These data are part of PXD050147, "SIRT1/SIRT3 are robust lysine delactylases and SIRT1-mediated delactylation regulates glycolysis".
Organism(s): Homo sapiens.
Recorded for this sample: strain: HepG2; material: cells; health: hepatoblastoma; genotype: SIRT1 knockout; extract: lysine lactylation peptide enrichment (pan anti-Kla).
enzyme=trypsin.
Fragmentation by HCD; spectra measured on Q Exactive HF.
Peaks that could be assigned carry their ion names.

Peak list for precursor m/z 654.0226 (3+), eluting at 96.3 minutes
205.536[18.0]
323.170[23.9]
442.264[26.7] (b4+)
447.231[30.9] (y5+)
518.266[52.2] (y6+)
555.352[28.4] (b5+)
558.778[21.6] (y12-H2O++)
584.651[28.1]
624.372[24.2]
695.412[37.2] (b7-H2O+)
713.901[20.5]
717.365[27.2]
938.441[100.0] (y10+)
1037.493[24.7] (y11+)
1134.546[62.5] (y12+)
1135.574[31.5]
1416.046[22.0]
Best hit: VK[+72.0211]AAIASIPVGSFEAGASGR (toss-up, 40%)